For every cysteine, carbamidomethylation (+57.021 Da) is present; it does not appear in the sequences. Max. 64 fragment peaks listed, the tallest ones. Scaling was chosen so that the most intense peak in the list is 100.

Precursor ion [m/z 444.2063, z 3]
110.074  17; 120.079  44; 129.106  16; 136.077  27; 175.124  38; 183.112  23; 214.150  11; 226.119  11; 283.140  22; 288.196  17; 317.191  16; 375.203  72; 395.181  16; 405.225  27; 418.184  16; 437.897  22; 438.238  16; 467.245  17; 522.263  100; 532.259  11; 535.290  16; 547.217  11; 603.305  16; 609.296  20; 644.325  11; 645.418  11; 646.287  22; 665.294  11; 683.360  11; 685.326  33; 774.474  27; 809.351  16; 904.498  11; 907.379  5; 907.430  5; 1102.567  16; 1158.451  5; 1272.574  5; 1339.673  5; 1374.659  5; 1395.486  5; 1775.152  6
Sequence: CEKEVYFAER (prob. 90%)
Cleavages seen: 4 of 9 | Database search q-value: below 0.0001 | Observed mass: 1329.597 Da | Residues whose order the peaks leave open: C1-E4, A8-R10
What each peak is:
  120.079 immonium F
  136.077 immonium Y
  375.203 y3
  522.263 y4
  547.217 b4
  646.287 b5
  685.326 y5
  809.351 b6

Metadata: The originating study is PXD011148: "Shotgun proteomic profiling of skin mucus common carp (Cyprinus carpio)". The sample was sourced from Cyprinus carpio. Conditions of this sample: material: skin mucus; treatment: Ichthyophthirius multifiliis exposure by cohabitation; time: 1 day post-exposure; group: exposed 1 day. Protein cleavage by trypsin. Which instrument? TripleTOF 5600.